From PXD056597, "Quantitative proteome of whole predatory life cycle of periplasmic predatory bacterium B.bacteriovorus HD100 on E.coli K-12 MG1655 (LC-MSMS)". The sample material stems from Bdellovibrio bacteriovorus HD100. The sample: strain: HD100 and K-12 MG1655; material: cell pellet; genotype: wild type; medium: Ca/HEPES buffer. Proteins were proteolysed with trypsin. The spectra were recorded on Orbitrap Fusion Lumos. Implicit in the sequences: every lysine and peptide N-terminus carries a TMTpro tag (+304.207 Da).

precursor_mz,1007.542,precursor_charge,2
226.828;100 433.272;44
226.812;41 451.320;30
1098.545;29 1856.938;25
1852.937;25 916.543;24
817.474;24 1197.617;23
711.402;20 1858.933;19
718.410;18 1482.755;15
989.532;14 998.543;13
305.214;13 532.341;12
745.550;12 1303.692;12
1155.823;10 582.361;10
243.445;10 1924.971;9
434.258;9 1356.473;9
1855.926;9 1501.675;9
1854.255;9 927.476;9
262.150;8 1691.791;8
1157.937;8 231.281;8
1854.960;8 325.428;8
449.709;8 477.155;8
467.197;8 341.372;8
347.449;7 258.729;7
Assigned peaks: y1 +K (451.32), y2 +M (582.36), y3 +E (711.40), y5 +TD (927.48), y7 +GN (1098.55), y8 +V (1197.62), y11 +GEV (1482.76), b1 +Q (433.27), b2 +V (532.34), b4 +GE (718.41), b5 +V (817.47), b6 +V (916.54), b10 (1303.69), prec-H2O(2+) (998.54), cleaved tag (305.21)
Suggested sequence: QVGEVVGNTDEMK
Probability correct: 99%
PTMs: only the fixed ones
Calculated mass: 2013.0698 Da
Cleavages seen: 9 of 12
Protein match: Uncharacterized protein (Bd1687, Q6MME7)
Position in protein: 82-94
Organism: Bdellovibrio bacteriovorus
Stretches of unproven order: G3-E4, G7-N8, T9-D10